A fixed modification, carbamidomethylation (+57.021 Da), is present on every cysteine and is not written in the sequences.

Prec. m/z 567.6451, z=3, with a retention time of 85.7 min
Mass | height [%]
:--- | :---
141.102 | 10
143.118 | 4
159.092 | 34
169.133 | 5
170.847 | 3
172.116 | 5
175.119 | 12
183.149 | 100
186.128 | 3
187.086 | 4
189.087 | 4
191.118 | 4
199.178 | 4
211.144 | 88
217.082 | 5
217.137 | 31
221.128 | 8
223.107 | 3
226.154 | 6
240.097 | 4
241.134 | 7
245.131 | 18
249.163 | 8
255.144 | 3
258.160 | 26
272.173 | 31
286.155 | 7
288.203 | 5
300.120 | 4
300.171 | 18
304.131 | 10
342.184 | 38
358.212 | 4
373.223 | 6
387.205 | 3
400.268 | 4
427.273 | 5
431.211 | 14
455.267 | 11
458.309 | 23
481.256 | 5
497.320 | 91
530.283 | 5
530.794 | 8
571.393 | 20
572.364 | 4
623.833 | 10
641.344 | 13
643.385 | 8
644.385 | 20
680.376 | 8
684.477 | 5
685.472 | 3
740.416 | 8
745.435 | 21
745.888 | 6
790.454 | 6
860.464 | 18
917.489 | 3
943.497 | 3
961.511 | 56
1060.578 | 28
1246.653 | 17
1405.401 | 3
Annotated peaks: 175.12 is y1, 272.17 is y2, 400.27 is y3, 497.32 is y4, 249.16 is y4^2+, 644.39 is y5, 745.44 is y6, 373.22 is y6^2+, 860.46 is y7, 961.51 is y8, 481.26 is y8^2+, 1060.58 is y9, 530.79 is y9^2+, 1246.65 is y10, 623.83 is y10^2+, 680.38 is y11^2+, 745.89 is y12^2+, 211.14 is b2, 342.18 is b3, 455.27 is b4, 641.34 is b5, 740.42 is b6, 255.14 is y2-NH3, 943.50 is y8-H2O, 183.15 is a2, 427.27 is a4, 189.09 is TD-CO internal, 217.08 is TD internal, 217.14 is LM-CO internal, 226.15 is PK internal, 245.13 is LM internal, 258.16 is WV-CO internal, 286.16 is WV internal, 300.17 is IW internal, 387.21 is WVT internal, 431.21 is MIW internal, 530.28 is MIWV internal, 159.09 is immonium W
Rank 1: PLMIWVTDTFPKPR, high, 99%
Chemical formula: C81H125N19O19S
Monoisotopic mass: 1699.9120 Da
Mass error: +0.9 ppm
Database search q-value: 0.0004
Protein match: Immunoglobulin superfamily member 1 (IGSF1, A0AAA9SNC4)
Location: 1001-1014
Species: Bos taurus
Observed mass: 1699.913 Da
Residues whose order the peaks leave open: P1-L2

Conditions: The biological material was derived from Bos taurus. Protease: trypsin. Fragmentation by HCD; spectra measured on Q Exactive HF.